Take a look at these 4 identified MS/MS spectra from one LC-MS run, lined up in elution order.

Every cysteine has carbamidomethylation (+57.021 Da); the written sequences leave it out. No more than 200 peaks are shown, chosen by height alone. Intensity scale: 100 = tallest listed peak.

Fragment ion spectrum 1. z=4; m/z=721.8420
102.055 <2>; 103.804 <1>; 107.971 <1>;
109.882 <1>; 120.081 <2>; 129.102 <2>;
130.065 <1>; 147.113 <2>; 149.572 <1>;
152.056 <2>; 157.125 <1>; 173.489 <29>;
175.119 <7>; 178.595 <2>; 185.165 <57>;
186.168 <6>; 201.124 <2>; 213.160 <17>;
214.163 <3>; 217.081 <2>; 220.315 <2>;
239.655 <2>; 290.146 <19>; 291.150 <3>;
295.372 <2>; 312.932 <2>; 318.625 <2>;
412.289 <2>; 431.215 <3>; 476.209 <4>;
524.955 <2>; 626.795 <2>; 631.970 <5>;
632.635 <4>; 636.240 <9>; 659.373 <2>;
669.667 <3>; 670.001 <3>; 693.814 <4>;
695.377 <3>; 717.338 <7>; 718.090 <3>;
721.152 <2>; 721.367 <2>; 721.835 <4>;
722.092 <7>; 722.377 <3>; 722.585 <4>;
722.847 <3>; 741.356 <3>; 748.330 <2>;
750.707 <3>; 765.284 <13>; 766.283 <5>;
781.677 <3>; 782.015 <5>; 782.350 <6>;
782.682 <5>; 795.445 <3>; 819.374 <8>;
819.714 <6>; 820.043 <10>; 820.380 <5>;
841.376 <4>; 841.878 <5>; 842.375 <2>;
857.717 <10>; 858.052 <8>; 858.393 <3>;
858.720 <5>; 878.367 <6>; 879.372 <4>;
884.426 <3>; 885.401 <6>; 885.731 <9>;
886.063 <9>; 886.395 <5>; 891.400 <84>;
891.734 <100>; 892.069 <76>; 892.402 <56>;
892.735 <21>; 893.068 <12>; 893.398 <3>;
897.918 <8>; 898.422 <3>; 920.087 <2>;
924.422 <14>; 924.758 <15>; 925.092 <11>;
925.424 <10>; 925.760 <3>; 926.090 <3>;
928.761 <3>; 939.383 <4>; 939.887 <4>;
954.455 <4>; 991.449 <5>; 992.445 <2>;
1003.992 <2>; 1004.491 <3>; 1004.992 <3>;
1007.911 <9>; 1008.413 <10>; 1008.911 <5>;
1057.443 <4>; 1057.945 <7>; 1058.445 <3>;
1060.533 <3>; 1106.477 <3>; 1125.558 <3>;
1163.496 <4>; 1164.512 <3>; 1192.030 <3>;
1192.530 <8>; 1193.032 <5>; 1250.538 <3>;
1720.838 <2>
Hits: {"LVTDLTKVHKECCHGDLLECADDR": "99%"}
Fragment annotation: y1 +R = 175.119, y2 +D = 290.146, y4 +AD = 476.209, y5 +C = 636.240, y5²⁺ = 318.625, y6 +E = 765.284, y7 +L = 878.367, y8 +L = 991.449, y9 +D = 1106.477, y10 +G = 1163.496, y15²⁺ = 939.383, y16²⁺ +H = 1007.911, y17²⁺ +V = 1057.443, y19³⁺ +TK = 781.677, y20³⁺ +L = 819.374, y21³⁺ +D = 857.717, y22³⁺ +T = 891.400, y23³⁺ +V = 924.422, b2 +LV = 213.160, b16³⁺ = 631.970, b17²⁺ +L = 1003.992, b17³⁺ = 669.667, b18²⁺ +L = 1060.533, a2 = 185.165, p-H2O⁴⁺ = 717.338, p⁴⁺ = 721.835, int. VT = 201.124, int. TD = 217.081, int. TDLT = 431.215, E immonium = 102.055, a2 13C = 186.168, b2 13C = 214.163, y2 13C = 291.150, b17³⁺ 13C = 670.001, p⁴⁺ 13C = 722.092, y6 13C = 766.283, y19³⁺ 13C = 782.015, y19³⁺ 13C2 = 782.350, y19³⁺ 13C3 = 782.682, y20³⁺ 13C = 819.714, y20³⁺ 13C2 = 820.043, y20³⁺ 13C3 = 820.380, y21³⁺ 13C = 858.052, y21³⁺ 13C2 = 858.393, y21³⁺ 13C3 = 858.720, y7 13C = 879.372, y22³⁺ 13C = 891.734, y22³⁺ 13C2 = 892.069, y22³⁺ 13C3 = 892.402, y23³⁺ 13C = 924.758, y23³⁺ 13C2 = 925.092, y23³⁺ 13C3 = 925.424, y15²⁺ 13C = 939.887, y8 13C = 992.445, b17²⁺ 13C = 1004.491, b17²⁺ 13C2 = 1004.992, y16²⁺ 13C = 1008.413, y16²⁺ 13C2 = 1008.911, y17²⁺ 13C = 1057.945, y17²⁺ 13C2 = 1058.445

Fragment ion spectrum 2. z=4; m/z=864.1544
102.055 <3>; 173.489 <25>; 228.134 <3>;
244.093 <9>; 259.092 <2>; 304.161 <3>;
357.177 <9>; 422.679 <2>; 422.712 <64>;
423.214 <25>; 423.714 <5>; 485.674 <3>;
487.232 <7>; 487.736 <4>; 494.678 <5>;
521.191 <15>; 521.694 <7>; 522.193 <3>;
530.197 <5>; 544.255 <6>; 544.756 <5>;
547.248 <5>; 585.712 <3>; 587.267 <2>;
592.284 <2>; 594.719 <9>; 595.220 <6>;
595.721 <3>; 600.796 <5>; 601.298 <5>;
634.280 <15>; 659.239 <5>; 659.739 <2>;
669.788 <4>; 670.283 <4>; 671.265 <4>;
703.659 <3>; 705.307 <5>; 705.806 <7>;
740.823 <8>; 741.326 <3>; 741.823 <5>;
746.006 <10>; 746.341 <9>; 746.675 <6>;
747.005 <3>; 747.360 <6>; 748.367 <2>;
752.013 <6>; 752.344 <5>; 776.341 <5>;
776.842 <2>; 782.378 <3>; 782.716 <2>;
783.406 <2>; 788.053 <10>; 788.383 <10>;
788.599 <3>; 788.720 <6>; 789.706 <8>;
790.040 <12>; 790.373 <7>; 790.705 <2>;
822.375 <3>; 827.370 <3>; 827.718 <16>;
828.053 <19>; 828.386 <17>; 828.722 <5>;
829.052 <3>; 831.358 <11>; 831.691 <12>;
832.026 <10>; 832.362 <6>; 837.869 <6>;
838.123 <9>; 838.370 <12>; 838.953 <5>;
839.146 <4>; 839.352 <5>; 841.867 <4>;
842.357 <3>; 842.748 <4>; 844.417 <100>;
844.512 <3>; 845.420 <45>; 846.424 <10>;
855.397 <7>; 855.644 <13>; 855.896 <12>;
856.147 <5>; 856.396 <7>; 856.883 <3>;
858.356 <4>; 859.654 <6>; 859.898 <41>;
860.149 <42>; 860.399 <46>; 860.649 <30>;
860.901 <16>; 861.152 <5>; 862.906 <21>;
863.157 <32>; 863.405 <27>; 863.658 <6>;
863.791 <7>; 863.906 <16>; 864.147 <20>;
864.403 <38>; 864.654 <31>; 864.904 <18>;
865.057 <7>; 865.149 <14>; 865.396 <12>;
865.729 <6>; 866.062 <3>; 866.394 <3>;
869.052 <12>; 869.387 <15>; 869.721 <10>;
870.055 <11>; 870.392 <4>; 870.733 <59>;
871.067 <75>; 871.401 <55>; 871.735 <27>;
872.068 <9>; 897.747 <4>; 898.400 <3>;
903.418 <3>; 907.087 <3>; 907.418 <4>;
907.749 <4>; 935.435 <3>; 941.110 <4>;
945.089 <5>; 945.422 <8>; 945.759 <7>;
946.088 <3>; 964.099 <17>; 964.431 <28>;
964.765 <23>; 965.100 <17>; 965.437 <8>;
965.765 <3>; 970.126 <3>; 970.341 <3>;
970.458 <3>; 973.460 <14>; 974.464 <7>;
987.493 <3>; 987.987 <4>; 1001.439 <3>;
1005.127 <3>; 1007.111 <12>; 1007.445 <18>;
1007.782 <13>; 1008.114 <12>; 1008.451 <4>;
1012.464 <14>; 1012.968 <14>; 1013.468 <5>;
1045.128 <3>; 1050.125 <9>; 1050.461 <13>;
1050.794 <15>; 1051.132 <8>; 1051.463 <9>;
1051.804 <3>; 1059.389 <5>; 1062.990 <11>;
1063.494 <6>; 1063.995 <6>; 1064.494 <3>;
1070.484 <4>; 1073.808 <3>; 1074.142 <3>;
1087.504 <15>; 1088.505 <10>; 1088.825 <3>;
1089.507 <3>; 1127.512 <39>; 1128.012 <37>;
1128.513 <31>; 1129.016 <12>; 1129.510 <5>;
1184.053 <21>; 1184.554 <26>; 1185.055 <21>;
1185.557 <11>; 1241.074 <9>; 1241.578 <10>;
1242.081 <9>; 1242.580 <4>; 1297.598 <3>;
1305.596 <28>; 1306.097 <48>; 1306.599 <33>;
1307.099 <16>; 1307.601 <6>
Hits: {"LAEQAERYDDM(+15.99)AAAMKNVTELNEPLSNEER": "99%"}
Fragment annotation: y2 +ER = 304.161, y4 +NE = 547.248, y5 +S = 634.280, y6 +L = 747.360, y7 +P = 844.417, y7²⁺ = 422.712, y8 +E = 973.460, y8²⁺ = 487.232, y9 +N = 1087.504, y9²⁺ = 544.255, y10²⁺ +L = 600.796, y17²⁺ = 987.493, b11²⁺ = 669.788, b12²⁺ +A = 705.307, b13²⁺ +A = 740.823, b14²⁺ +A = 776.341, b15²⁺ +M = 841.867, b18²⁺ +KNV = 1012.464, b19²⁺ +T = 1062.990, b20²⁺ +E = 1127.512, b20³⁺ = 752.013, b21²⁺ +L = 1184.053, b21³⁺ = 789.706, b22²⁺ +N = 1241.074, b22³⁺ = 827.718, b23²⁺ +E = 1305.596, b23³⁺ = 870.733, y9-NH3 = 1070.484, y10-NH3²⁺ = 592.284, b10-H2O²⁺ = 587.267, p-H2O⁴⁺ = 859.654, p-NH3⁴⁺ = 859.898, int. LN = 228.134, int. NE = 244.093, int. EE = 259.092, int. ELN = 357.177, E immonium = 102.055, y7²⁺ 13C = 423.214, y7²⁺ 13C2 = 423.714, y8²⁺ 13C = 487.736, y9²⁺ 13C = 544.756, y10²⁺ 13C = 601.298, b12²⁺ 13C = 705.806, b13²⁺ 13C = 741.326, b13²⁺ 13C2 = 741.823, y6 13C = 748.367, b20³⁺ 13C = 752.344, b14²⁺ 13C = 776.842, b21³⁺ 13C = 790.040, b21³⁺ 13C2 = 790.373, b21³⁺ 13C3 = 790.705, b22³⁺ 13C = 828.053, b22³⁺ 13C2 = 828.386, b22³⁺ 13C3 = 828.722, y7 13C = 845.420, y7 13C2 = 846.424, p-NH3⁴⁺ 13C = 860.149, p-NH3⁴⁺ 13C2 = 860.399, p-NH3⁴⁺ 13C3 = 860.649, b23³⁺ 13C = 871.067, b23³⁺ 13C2 = 871.401, b23³⁺ 13C3 = 871.735, y8 13C = 974.464, y17²⁺ 13C = 987.987, b18²⁺ 13C = 1012.968, b18²⁺ 13C2 = 1013.468, b19²⁺ 13C = 1063.494, b19²⁺ 13C2 = 1063.995, b19²⁺ 13C3 = 1064.494, y9 13C = 1088.505, y9 13C2 = 1089.507, b20²⁺ 13C = 1128.012, b20²⁺ 13C2 = 1128.513, b20²⁺ 13C3 = 1129.016, b21²⁺ 13C = 1184.554, b21²⁺ 13C2 = 1185.055, b21²⁺ 13C3 = 1185.557, b22²⁺ 13C = 1241.578, b22²⁺ 13C2 = 1242.081, b22²⁺ 13C3 = 1242.580, b23²⁺ 13C = 1306.097, b23²⁺ 13C2 = 1306.599, b23²⁺ 13C3 = 1307.099

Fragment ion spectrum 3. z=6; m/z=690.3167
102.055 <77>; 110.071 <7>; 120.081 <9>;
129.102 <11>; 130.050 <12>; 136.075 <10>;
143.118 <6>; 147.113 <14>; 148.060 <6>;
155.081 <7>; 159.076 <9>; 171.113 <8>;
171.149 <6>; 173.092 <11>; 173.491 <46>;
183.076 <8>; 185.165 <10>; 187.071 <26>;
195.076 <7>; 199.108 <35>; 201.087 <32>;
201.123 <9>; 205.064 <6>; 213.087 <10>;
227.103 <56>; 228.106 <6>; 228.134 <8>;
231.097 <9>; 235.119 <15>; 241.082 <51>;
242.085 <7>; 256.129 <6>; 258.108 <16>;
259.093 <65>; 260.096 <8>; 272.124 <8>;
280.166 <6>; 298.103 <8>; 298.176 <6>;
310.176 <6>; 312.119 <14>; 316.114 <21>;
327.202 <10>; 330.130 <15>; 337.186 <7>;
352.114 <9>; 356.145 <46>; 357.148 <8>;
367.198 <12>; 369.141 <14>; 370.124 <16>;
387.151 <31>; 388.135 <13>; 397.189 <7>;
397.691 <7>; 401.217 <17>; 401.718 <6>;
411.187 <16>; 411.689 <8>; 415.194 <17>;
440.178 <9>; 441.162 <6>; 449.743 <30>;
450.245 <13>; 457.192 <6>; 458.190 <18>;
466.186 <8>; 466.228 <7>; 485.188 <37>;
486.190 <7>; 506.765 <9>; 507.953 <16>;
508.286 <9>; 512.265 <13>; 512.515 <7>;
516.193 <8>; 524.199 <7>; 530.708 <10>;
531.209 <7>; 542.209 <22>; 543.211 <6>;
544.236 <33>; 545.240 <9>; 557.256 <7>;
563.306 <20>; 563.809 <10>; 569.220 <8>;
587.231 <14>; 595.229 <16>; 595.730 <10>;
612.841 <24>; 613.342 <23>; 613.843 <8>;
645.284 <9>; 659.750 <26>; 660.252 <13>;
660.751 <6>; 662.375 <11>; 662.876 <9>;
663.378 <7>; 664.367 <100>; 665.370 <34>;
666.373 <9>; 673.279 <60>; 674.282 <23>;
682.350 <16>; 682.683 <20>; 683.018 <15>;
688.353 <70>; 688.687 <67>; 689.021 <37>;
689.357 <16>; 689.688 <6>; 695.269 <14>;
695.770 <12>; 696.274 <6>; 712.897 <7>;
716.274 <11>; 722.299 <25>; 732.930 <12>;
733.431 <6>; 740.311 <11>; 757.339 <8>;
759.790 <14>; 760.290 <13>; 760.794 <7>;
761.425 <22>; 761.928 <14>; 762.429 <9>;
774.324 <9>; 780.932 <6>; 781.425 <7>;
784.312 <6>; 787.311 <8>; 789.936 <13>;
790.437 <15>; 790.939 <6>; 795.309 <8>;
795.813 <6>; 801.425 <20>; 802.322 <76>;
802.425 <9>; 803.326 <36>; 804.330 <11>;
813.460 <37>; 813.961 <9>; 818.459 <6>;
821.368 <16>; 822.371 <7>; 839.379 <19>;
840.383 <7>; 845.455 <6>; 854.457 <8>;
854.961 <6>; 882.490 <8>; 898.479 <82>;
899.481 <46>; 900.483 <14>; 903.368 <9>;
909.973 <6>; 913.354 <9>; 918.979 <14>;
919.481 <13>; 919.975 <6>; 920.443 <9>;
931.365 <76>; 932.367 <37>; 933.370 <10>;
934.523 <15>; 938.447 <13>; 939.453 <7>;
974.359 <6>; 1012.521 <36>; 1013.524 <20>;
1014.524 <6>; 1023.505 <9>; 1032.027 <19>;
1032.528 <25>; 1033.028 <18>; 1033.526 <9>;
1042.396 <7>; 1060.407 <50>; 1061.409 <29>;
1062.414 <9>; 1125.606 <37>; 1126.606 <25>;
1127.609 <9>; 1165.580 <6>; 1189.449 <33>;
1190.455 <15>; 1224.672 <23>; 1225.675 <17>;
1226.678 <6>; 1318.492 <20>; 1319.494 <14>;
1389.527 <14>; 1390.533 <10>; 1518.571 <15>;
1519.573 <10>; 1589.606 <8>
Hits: {"REEEEEEEEEAEAGEEAVPEEEGPTVVLNPHPSLGYK": "99%"}
Fragment annotation: y1 +K = 147.113, y2 +Y = 310.176, y3 +G = 367.198, y6 +PSL = 664.367, y7 +H = 801.425, y7²⁺ = 401.217, y8 +P = 898.479, y8²⁺ = 449.743, y9 +N = 1012.521, y9²⁺ = 506.765, y10 +L = 1125.606, y10²⁺ = 563.306, y11 +V = 1224.672, y11²⁺ = 612.841, y12²⁺ +V = 662.375, y13²⁺ +T = 712.897, y14²⁺ +P = 761.425, y14³⁺ = 507.953, y15²⁺ +G = 789.936, y16²⁺ +E = 854.457, y17²⁺ +E = 918.979, y19²⁺ +PE = 1032.027, y19³⁺ = 688.353, b3 +REE = 415.194, b4 +E = 544.236, b5 +E = 673.279, b6 +E = 802.322, b7 +E = 931.365, b7²⁺ = 466.186, b8 +E = 1060.407, b8²⁺ = 530.708, b9 +E = 1189.449, b9²⁺ = 595.229, b10 +E = 1318.492, b10²⁺ = 659.750, b11 +A = 1389.527, b11²⁺ = 695.269, b12 +E = 1518.571, b12²⁺ = 759.790, b13 +A = 1589.606, b13²⁺ = 795.309, y1-H2O = 129.102, y15-H2O²⁺ = 780.932, y15-NH3²⁺ = 781.425, y16-H2O²⁺ = 845.455, y17-H2O²⁺ = 909.973, y19-NH3²⁺ = 1023.505, b6-H2O = 784.312, b7-H2O = 913.354, b8-H2O = 1042.396, a5 = 645.284, a6 = 774.324, a7 = 903.368, int. AV-CO = 143.118, int. GP = 155.081, int. GE-CO = 159.076, int. AV = 171.113, int. EA-CO = 173.092, int. EA-H2O = 183.076, int. GE = 187.071, int. PT = 199.108, int. EA = 201.087, int. TV = 201.123, int. PE = 227.103, int. LN = 228.134, int. EE-CO = 231.097, int. PH = 235.119, int. EE-H2O = 241.082, int. GPT = 256.129, int. EAG = 258.108, int. EE = 259.093, int. AEA = 272.124, int. PTV-H2O = 280.166, int. GEE-H2O = 298.103, int. PTV = 298.176, int. EEA-H2O = 312.119, int. GEE = 316.114, int. VLN = 327.202, int. EEA = 330.130, int. PEE = 356.145, int. EEE-H2O = 370.124, int. EAGE = 387.151, int. EEE = 388.135, int. PEEE = 485.188, int. PEEEG = 542.209, E immonium = 102.055, H immonium = 110.071, Y immonium = 136.075, int. PE 13C = 228.106, int. EE-H2O 13C = 242.085, int. EE 13C = 260.096, int. PEE 13C = 357.148, y7²⁺ 13C = 401.718, y8²⁺ 13C = 450.245, int. PEEE 13C = 486.190, y14³⁺ 13C = 508.286, b8²⁺ 13C = 531.209, int. PEEEG 13C = 543.211, b4 13C = 545.240, y10²⁺ 13C = 563.809, b9²⁺ 13C = 595.730, y11²⁺ 13C = 613.342, y11²⁺ 13C2 = 613.843, b10²⁺ 13C = 660.252, b10²⁺ 13C2 = 660.751, y12²⁺ 13C = 662.876, y12²⁺ 13C2 = 663.378, y6 13C = 665.370, y6 13C2 = 666.373, b5 13C = 674.282, y19³⁺ 13C = 688.687, y19³⁺ 13C2 = 689.021, y19³⁺ 13C3 = 689.357, b11²⁺ 13C = 695.770, b11²⁺ 13C2 = 696.274, b12²⁺ 13C = 760.290, b12²⁺ 13C2 = 760.794, y14²⁺ 13C = 761.928, y14²⁺ 13C2 = 762.429, y15²⁺ 13C = 790.437, y15²⁺ 13C2 = 790.939, b13²⁺ 13C = 795.813, y7 13C = 802.425, b6 13C = 803.326, b6 13C2 = 804.330, y16²⁺ 13C = 854.961, y8 13C = 899.481, y8 13C2 = 900.483, y17²⁺ 13C = 919.481, y17²⁺ 13C2 = 919.975, b7 13C = 932.367, b7 13C2 = 933.370, y9 13C = 1013.524, y9 13C2 = 1014.524, y19²⁺ 13C = 1032.528, y19²⁺ 13C2 = 1033.028, y19²⁺ 13C3 = 1033.526, b8 13C = 1061.409, b8 13C2 = 1062.414, y10 13C = 1126.606, y10 13C2 = 1127.609, b9 13C = 1190.455, y11 13C = 1225.675, y11 13C2 = 1226.678, b10 13C = 1319.494, b11 13C = 1390.533, b12 13C = 1519.573

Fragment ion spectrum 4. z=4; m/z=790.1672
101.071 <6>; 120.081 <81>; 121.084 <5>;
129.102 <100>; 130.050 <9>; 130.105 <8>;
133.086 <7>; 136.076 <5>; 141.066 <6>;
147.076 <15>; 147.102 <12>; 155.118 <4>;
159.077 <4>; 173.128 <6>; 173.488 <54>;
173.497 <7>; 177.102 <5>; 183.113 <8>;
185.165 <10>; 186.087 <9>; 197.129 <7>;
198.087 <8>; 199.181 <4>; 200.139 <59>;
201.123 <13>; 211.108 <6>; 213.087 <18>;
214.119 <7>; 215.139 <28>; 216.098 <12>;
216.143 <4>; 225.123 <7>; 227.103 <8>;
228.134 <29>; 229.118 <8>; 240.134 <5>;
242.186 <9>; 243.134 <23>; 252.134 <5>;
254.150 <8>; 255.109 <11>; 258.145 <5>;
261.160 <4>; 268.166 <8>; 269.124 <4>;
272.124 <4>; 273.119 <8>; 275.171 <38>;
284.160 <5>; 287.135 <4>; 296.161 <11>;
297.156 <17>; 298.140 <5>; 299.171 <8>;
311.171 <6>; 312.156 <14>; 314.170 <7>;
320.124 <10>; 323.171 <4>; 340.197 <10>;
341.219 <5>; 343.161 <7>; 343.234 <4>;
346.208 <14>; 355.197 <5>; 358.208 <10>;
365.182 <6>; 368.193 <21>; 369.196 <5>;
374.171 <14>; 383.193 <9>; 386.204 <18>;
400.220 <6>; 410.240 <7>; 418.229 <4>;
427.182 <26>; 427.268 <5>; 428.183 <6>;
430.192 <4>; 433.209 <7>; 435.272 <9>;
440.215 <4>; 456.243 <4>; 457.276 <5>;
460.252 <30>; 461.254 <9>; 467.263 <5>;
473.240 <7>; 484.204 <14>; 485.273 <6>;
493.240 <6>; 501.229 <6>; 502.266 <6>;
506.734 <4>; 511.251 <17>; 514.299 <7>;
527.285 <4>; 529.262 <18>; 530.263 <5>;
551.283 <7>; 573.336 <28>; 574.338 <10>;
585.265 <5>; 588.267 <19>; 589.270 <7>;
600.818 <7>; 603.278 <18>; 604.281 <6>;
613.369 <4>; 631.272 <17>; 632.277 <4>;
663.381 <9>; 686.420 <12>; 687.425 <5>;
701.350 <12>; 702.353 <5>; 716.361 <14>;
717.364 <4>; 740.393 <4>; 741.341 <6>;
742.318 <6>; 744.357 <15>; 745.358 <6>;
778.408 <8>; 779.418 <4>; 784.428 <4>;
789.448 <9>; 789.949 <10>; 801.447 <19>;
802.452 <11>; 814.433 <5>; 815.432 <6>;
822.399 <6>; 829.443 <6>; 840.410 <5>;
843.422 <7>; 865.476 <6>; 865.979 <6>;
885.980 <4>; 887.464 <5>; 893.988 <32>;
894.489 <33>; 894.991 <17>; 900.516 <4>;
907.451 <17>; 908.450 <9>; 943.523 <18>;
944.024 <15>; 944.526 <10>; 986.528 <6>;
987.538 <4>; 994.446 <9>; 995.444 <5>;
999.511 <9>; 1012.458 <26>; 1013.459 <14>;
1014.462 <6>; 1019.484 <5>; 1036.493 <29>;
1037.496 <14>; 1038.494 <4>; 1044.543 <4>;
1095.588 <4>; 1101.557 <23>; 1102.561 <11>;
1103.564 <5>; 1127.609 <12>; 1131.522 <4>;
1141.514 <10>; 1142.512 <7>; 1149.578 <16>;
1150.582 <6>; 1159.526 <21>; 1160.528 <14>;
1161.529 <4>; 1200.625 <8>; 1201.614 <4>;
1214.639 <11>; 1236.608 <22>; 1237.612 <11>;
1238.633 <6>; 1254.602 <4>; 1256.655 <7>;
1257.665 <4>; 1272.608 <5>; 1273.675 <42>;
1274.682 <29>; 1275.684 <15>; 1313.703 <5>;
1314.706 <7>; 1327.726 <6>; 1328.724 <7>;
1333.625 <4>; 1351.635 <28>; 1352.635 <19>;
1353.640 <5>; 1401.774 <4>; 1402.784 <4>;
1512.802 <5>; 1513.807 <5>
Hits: {"ELASQPDVDGFLVGGASLKPEFVDIINAKQ": "99%"}
Fragment annotation: y1 +Q = 147.076, y2 +K = 275.171, y3 +A = 346.208, y4 +N = 460.252, y5 +I = 573.336, y6 +I = 686.420, y7 +D = 801.447, y8 +V = 900.516, y11 +PEF = 1273.675, y12 +K = 1401.774, y16²⁺ = 865.476, y17²⁺ +G = 893.988, y18²⁺ +V = 943.523, b2 +EL = 243.134, b3 +A = 314.170, b5 +SQ = 529.262, b7 +PD = 741.341, b8 +V = 840.410, b10 +DG = 1012.458, b11 +F = 1159.526, b12 +L = 1272.608, b24²⁺ = 1236.608, y1-NH3 = 130.050, y2-NH3 = 258.145, y11-NH3 = 1256.655, b2-H2O = 225.123, b3-H2O = 296.161, b4-H2O = 383.193, b5-H2O = 511.251, b8-H2O = 822.399, b10-H2O = 994.446, b11-H2O = 1141.514, b12-H2O = 1254.602, a2 = 215.139, int. GGA = 186.087, int. GAS-H2O = 198.087, int. VGG = 214.119, int. GAS = 216.098, int. ASQ-H2O = 269.124, int. VDG = 272.124, int. GGAS = 273.119, int. ASQ = 287.135, int. INA = 299.171, int. PDV = 312.156, int. DGF = 320.124, int. IIN = 341.219, int. KPE = 355.197, int. PEF = 374.171, int. LASQ = 400.220, int. PDVD = 427.182, int. INAK = 427.268, int. DGFL = 433.209, int. QPDV = 440.215, int. DIIN = 456.243, int. PEFV = 473.240, int. PDVDG = 484.204, int. KPEF = 502.266, int. PEFVD = 588.267, int. PDVDGF = 631.272, int. PEFVDI = 701.350, Q immonium = 101.071, F immonium = 120.081, F immonium 13C = 121.084, a2 13C = 216.143, int. PDVD 13C = 428.183, y4 13C = 461.254, b5 13C = 530.263, y5 13C = 574.338, int. PEFVD 13C = 589.270, int. PDVDGF 13C = 632.277, y6 13C = 687.425, int. PEFVDI 13C = 702.353, y7 13C = 802.452, y16²⁺ 13C = 865.979, y17²⁺ 13C = 894.489, y17²⁺ 13C2 = 894.991, y18²⁺ 13C = 944.024, y18²⁺ 13C2 = 944.526, b10-H2O 13C = 995.444, b10 13C = 1013.459, b10 13C2 = 1014.462, b11-H2O 13C = 1142.512, b11 13C = 1160.528, b11 13C2 = 1161.529, y11-NH3 13C = 1257.665, y11 13C = 1274.682, y11 13C2 = 1275.684, y12 13C = 1402.784

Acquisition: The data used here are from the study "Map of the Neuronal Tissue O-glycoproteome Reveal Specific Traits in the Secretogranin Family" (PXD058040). The origin of the sample is Homo sapiens. Sample conditions: strain: SH-SY5Y; material: conditioned culture medium (secretome); genotype: wild type; medium: serum-free RPMI. Digest: trypsin. Instrument: Orbitrap Fusion, HCD.